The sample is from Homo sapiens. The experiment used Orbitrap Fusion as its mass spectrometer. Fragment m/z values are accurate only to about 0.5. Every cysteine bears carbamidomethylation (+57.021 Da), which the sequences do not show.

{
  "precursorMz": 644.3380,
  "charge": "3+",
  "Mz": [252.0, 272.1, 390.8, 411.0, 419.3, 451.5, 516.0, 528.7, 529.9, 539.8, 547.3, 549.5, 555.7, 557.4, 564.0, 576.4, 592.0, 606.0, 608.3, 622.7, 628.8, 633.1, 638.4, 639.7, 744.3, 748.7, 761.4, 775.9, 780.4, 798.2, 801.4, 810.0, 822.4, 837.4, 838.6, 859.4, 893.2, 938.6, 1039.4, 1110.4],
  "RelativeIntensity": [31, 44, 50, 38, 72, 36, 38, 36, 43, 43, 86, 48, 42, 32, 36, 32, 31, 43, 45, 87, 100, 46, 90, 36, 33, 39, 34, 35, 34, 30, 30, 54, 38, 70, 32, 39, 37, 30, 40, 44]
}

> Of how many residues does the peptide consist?
19 amino acid residues.

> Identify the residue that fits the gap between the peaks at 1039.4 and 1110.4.
Taking the difference yields 71.0, in agreement with alanine (A), residue mass 71.0.

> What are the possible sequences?
AGVHAQQEATTGPGAHR[+10.0083]PK[+8.0142] [secure, 99%]

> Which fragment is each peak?
252.0 -> y2, 411.0 -> b8++, 555.7 -> y11++, 564.0 -> b6, 576.4 -> b12++, 608.3 -> y5-H2O, 638.4 -> prec-H2O+++, 780.4 -> y7, 837.4 -> y8, 838.6 -> y8 isotope, 1039.4 -> y10, 1110.4 -> y11